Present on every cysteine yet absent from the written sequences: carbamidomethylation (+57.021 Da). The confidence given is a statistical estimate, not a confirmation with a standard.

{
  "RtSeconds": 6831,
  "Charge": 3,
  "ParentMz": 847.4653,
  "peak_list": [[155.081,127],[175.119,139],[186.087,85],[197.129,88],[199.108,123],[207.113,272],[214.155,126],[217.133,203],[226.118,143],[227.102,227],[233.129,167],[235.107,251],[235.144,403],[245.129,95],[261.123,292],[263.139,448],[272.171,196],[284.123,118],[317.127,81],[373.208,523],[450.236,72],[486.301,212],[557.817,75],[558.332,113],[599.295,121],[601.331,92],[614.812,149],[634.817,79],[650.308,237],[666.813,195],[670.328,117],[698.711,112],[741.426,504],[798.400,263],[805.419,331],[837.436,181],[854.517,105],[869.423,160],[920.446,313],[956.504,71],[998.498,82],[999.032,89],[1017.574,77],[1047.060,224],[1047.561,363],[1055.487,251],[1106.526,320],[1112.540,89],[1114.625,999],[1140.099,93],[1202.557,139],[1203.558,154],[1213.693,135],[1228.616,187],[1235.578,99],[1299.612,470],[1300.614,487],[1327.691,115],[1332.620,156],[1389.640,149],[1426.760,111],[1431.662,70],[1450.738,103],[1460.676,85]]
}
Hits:
  KVILDGEGSGSQGVVPYLPLNELR	0.90
PTMs: none
Formula: C113H186N30O36
Theoretical neutral mass: 2539.3646 Da
Error: +3.7 ppm
Share of listed intensity explained: 21%
Bond coverage: 8 of 23
Protein: Protein HflK (SPO1329, Q5LTT3)
Residues: 352-375
Measured neutral mass: 2539.374 Da
Stretches of unproven order: K1-G10, S11-G13, P19-L23
Peaks accounted for:
y9	1114.625
y6	741.426
b13	1228.616
b13(2+)	614.812
y1	175.119
y10	1213.693
b14	1327.691
b15	1426.760
y7	854.517
y8	1017.574
y9(2+)	557.817
b10	956.504

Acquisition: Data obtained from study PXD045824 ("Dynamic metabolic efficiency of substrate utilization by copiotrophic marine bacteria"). Species in the dataset: Alteromonas macleodii and Ruegeria pomeroyi DSS-3. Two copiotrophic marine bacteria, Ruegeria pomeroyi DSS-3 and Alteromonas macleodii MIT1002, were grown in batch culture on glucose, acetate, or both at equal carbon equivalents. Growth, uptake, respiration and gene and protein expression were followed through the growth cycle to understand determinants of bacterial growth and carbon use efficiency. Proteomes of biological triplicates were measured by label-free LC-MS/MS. Conditions of this sample: strain: DSS-3; material: cells; medium: acetate. The proteins had been digested by trypsin. The measurements were made on Orbitrap Fusion.